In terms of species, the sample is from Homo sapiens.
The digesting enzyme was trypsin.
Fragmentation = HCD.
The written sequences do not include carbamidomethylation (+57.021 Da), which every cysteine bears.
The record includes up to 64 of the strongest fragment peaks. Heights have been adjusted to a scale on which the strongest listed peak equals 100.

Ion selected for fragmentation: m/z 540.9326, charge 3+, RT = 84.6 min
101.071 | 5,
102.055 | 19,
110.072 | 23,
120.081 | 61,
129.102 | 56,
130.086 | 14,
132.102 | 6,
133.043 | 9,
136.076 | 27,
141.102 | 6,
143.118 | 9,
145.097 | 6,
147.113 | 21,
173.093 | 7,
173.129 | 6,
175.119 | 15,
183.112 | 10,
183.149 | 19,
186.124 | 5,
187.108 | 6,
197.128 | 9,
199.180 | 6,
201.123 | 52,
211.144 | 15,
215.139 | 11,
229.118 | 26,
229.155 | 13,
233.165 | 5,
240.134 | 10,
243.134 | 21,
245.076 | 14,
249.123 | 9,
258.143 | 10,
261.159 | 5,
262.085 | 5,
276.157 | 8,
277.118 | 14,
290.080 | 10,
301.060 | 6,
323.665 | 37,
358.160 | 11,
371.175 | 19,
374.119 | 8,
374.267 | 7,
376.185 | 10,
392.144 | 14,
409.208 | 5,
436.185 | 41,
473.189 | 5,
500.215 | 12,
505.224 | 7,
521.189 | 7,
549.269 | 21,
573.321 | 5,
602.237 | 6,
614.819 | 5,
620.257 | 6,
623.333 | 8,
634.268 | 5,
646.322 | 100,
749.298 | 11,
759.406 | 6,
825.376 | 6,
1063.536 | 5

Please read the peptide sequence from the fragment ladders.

The precursor ion (m/z 540.9326, charge 3+) has a neutral mass of 1619.776 Da.

Beginning at water plus a proton (19.018), read the y ions from the C-terminus:
y1 147.113: +128.095 = K
y2 276.157: +129.044 = E
y3 436.185: +160.028 = C(+57.02)
y4 549.269: +113.084 = L/I
y5 646.322: +97.053 = P
y6 759.406: +113.084 = L/I
Remainder from the last y ion to MH+: 861.38 = unidentified residues

b ladder, read from the N-terminal end, beginning with a proton (1.007):
b2 229.118: +228.111 = perhaps D + L/I, or E + V, or M + P (order unknown)
b3 376.185: +147.067 = F
b4 505.224: +129.039 = E
b5 620.257: +115.033 = D
b6 749.298: +129.041 = E

From b 749.298, y 759.406 and the neutral mass: 113.09 = L/I

What the steps support is {228.111}FEDELLPLCEK; they leave the rest open. I and L are not distinguished.

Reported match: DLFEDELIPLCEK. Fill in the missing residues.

Gap 228.111 -> DL (228.111)
The peptide's calculated mass is 1619.775 Da.

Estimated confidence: 99%
Fragment assignments: imm E 102.055; imm F 120.081; y1-H2O+ 129.102; y1-NH3+ 130.086; imm C(cam) 133.043; y1+ 147.113; internal IP-CO 183.149; a2+ 201.123; internal IP 211.144; internal EL-CO 215.139; b2+ 229.118; internal LF-CO 233.165; internal EL 243.134; internal ED 245.076; internal FE-CO 249.123; y2-H2O+ 258.143; internal LF 261.159; internal CE-CO 262.085; y2+ 276.157; internal FE 277.118; internal CE 290.080; y5++ 323.665; internal DEL 358.160; internal PLC 371.175; internal EDE 374.119; b3+ 376.185; internal FED 392.144; y3+ 436.185; internal PLCE 500.215; b4+ 505.224; internal FEDE 521.189; y4+ 549.269; b5+ 620.257; y5+ 646.322; b6+ 749.298; y6+ 759.406